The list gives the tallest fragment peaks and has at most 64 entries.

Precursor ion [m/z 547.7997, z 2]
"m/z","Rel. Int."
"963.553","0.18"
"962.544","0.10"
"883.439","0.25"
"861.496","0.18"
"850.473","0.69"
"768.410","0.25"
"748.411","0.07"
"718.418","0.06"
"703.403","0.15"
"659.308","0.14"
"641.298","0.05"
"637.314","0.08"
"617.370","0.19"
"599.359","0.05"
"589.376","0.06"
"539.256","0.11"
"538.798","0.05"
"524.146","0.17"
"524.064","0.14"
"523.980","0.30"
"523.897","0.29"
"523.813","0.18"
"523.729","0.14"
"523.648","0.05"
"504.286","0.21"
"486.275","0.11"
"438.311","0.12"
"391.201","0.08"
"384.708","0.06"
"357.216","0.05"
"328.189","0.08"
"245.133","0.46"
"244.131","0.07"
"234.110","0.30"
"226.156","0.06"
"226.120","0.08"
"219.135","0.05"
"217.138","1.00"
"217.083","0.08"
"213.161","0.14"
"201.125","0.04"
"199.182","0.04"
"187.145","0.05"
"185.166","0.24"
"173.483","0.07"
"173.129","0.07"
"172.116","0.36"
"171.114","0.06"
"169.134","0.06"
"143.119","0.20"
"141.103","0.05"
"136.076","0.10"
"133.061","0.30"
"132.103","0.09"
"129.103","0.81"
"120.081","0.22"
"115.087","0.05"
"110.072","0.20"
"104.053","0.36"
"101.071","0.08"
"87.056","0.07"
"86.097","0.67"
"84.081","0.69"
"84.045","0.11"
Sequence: MLFDKLITN
ID confidence: 0.99
Elemental formula: C50H83N11O14S
Protein match: ATPase family AAA domain-containing protein 2 (ATAD2, Q6PL18)
Species: Homo sapiens
Order not fixed by the main ion series: D4-L6
What each peak is:
84.081 Imm-K-NH3
86.097 Imm-L/I
87.056 Imm-N
104.053 Imm-M
120.081 Imm-F
133.061 y1
217.083 y2-NH3
217.138 a2
234.110 y2
244.131 int(DK)
245.133 b2
357.216 int(DKL)
391.201 int(FDK)
504.286 int(LFDK)
538.798 precursor-H2O^2
703.403 y6
748.411 b6
850.473 y7
861.496 b7
962.544 b8
963.553 y8

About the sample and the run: organism=Homo sapiens. Experimental condition: run type: fraction series; strain: SK-N-MC expressing HLA-A*02:01; material: cells; health: Ewing sarcoma; treatment: interferon gamma; dose: 100 IU/mL; time: 24 h; extract: HLA class I peptides (bb7.2 immunoprecipitation); fraction: 6. Proteolytic digestion was not part of the sample preparation. The fragmentation method was HCD, and the measurements were made on Orbitrap Fusion.